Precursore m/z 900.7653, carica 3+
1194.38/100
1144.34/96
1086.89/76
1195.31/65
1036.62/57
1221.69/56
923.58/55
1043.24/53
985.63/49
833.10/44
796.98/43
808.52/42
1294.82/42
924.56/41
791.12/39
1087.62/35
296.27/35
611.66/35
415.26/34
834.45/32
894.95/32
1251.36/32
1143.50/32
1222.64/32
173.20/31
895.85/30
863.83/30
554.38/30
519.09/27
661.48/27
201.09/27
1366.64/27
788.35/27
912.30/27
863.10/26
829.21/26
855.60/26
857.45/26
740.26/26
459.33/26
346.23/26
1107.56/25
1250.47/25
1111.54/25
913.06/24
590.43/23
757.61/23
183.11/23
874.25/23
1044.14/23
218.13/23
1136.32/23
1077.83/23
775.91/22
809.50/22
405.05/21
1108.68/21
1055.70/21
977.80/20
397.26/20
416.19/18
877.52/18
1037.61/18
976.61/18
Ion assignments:
* 218.13 = y(2)
* 346.23 = y(3)
* 459.33 = y(4)
* 590.43 = y(5)
* 661.48 = y(6)
* 808.52 = y(7)
* 405.05 = y(7)++
* 923.58 = y(8)
* 1036.62 = y(9)
* 519.09 = y(9)++
* 1107.56 = y(10)
* 554.38 = y(10)++
* 1221.69 = y(11)
* 912.30 = y(17)++
* 985.63 = y(18)++
* 1043.24 = y(19)++
* 1086.89 = y(20)++
* 1143.50 = y(21)++
* 1250.47 = y(23)++
* 834.45 = y(23)+++
* 863.10 = y(24)+++
* 201.09 = b(2)
* 415.26 = b(4)
* 1366.64 = b(13)
* 740.26 = b(14)++
* 833.10 = b(16)++
* 976.61 = y(18)-H2O++
* 183.11 = b(2)-H2O
* 397.26 = b(4)-H2O
* 788.35 = b(15)-H2O++
* 173.20 = a(2)
* 1194.38 = y(22)++ or b(11)
* 894.95 = precursor-H2O+++
* 809.50 = y(7) 13C
* 924.56 = y(8) 13C
* 1037.61 = y(9) 13C
* 1108.68 = y(10) 13C
* 1222.64 = y(11) 13C
Proposed peptide: ISLTNSDM(+15.99)NSDGDINALDFAMLKAK, 99%
Elemental formula: C113H186N30O42S2
Error: -1.5 ppm
Intensity explained: 61%
Bonds covered: 18 of 24
Organism: Ruminiclostridium cellulolyticum
Observed mass: 2699.274 Da

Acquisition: A four-species synthetic wetland community (cellulolytic fermenter, sulfate reducer, hydrogenotrophic and acetoclastic methanogens) was grown on cellulose for 7 days, with or without daily sulfate addition, to study cross-feeding and the response to sulfate intrusion. The sample: organism: Ruminiclostridium cellulolyticum + Desulfovibrio vulgaris + Methanospirillum hungatei + Methanosaeta concilii; strain: H10 + Hildenborough + JF-1 + GP6; material: cells (quad-culture cell pellet); medium: modified VM medium with 10 g/L cellulose. The protease here was trypsin. Which instrument and fragmentation? LTQ Orbitrap Elite and HCD. MS2 resolution: low (0.5 m/z tolerance).